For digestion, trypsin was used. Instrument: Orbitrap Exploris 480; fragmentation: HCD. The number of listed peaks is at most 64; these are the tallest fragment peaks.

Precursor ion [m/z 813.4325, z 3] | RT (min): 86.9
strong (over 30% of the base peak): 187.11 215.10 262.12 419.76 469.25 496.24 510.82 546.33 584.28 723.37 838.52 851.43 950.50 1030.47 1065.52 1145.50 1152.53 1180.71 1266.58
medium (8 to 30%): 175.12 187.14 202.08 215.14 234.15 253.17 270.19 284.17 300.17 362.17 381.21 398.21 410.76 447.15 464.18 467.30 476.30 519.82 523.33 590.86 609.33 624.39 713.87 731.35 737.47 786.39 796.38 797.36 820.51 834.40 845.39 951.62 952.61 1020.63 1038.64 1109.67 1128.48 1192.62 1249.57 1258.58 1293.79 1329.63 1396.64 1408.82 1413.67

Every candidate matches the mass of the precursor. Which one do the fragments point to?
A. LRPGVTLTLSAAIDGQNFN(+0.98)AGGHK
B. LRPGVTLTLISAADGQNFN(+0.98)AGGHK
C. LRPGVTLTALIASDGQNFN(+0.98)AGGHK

Choice A, LRPGVTLTLSAAIDGQNFN(+0.98)AGGHK. b and y ions that find a matching peak: 23 for A, 18 for B and 17 for C.

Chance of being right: 99%
Peak identities:
y4+	398.21
y5+	469.25
y6+	584.28
y7+	731.35
y8+	845.39
y10+	1030.47
y11+	1145.50
y12+	1258.58
y13+	1329.63
b2+	270.19
b5+	523.33
b6+	624.39
b7+	737.47
b8+	838.52
b8++	419.76
b9++	476.30
b10+	1038.64
b10++	519.82
b11+	1109.67
b12+	1180.71
b12++	590.86
b13+	1293.79
b14+	1408.82
y11-NH3+	1128.48
b2-NH3+	253.17
b3-H2O++	175.12
b8-H2O+	820.51
b8-H2O++	410.76
b9-H2O++	467.30
b10-H2O+	1020.63
b10-H2O++	510.82
b11-H2O++	546.33
internal-TL	215.14
internal-NF	262.12